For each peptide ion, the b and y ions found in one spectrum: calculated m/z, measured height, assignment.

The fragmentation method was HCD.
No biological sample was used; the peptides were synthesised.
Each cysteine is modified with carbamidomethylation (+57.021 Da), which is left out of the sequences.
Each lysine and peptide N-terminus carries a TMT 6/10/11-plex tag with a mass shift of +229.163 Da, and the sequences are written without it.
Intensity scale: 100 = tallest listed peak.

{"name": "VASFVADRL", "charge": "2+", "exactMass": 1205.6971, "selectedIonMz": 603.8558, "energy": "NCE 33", "msms": [[132.102, 4, "y1"], [288.203, 100, "y2"], [329.239, 44, "b1"], [400.276, 20, "b2"], [403.230, 3, "y3"], [474.267, 4, "y4"], [487.308, 12, "b3"], [538.309, 53, "b8 2+"], [573.336, 5, "y5"], [634.376, 34, "b4"], [720.404, 5, "y6"], [733.445, 30, "b5"], [804.482, 14, "b6"], [807.436, 11, "y7"], [878.473, 32, "y8"], [919.509, 39, "b7"]]}

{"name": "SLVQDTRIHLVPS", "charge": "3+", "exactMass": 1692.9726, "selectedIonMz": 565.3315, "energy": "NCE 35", "msms": [[203.103, 100, "y2"], [302.171, 2, "y3"], [317.202, 3, "b1"], [430.286, 4, "b2"], [515.298, 6, "b7 2+"], [529.355, 3, "b3"], [571.840, 8, "b8 2+"], [640.370, 68, "b9 2+"], [657.413, 1, "b4"], [696.912, 51, "b10 2+"], [746.446, 27, "b11 2+"], [772.440, 18, "b5"]]}

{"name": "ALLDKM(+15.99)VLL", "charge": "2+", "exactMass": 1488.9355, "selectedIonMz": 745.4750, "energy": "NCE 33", "msms": [[245.186, 2, "y2"], [301.207, 29, "b1"], [414.291, 24, "b2"], [500.334, 17, "b5 2+"], [527.375, 20, "b3"], [573.852, 27, "b6 2+"], [623.386, 75, "b7 2+"], [642.402, 62, "b4"], [679.928, 100, "b8 2+"], [848.548, 23, "y5"], [963.575, 7, "y6"], [999.660, 2, "b5"], [1076.659, 6, "y7"], [1189.743, 7, "y8"]]}

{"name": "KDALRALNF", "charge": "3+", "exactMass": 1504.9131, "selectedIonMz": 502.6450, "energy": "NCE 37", "msms": [[166.086, 28, "y1"], [280.129, 12, "y2"], [294.218, 4, "b1 2+"], [351.731, 100, "b2 2+"], [387.250, 36, "b3 2+"], [443.792, 27, "b4 2+"], [521.842, 9, "b5 2+"], [557.361, 12, "b6 2+"], [613.903, 10, "b7 2+"], [670.924, 16, "b8 2+"], [702.455, 7, "b2"], [733.436, 7, "y6"], [804.473, 69, "y7"], [919.500, 21, "y8"]]}